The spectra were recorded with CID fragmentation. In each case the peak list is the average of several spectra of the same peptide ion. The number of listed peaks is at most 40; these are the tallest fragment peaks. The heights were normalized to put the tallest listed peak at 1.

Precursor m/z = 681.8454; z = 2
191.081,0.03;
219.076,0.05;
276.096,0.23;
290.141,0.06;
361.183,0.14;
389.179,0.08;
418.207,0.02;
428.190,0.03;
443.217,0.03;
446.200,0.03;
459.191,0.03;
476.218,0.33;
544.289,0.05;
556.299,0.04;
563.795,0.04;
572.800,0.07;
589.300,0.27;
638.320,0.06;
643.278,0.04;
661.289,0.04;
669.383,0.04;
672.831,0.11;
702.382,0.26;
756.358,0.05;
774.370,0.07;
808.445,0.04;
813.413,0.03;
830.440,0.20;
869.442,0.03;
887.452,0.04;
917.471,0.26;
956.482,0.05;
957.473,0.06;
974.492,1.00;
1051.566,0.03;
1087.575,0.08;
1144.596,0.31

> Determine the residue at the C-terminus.
Arginine, R.

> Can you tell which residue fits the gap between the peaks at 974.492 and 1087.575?
The match is leucine or isoleucine (L/I): gap 113.083, residue mass 113.084.

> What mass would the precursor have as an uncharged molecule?
Neutral mass: 1361.676 Da; formula: (m/z − 1.00728) × 2.

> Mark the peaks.
191.081	a2
219.076	b2
276.096	b3
290.141	y2
361.183	a4
389.179	b4
418.207	a5
428.190	b5-H2O
446.200	b5
459.191	y3-NH3
476.218	y3
544.289	y9^2
563.795	y10-H2O^2
572.800	y10^2
589.300	y4
638.320	y11^2
643.278	b7-H2O
661.289	b7
672.831	precursor-H2O^2
702.382	y5
756.358	b8-H2O
774.370	b8
813.413	y6-NH3
830.440	y6
869.442	b9-H2O
887.452	b9
917.471	y7
956.482	y8-H2O
957.473	y8-NH3
974.492	y8
1087.575	y9
1144.596	y10

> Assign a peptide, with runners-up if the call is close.
SMGIGSQLIWDR, probability 99%

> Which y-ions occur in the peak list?
y2, y3, y4, y5, y6, y7, y8, y9, y10 and y11.

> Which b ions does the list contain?
b2, b3, b4, b5, b7, b8 and b9.

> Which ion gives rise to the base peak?
m/z 974.492, ion y8, the last 8 residues (GSQLIWDR), charge 1+.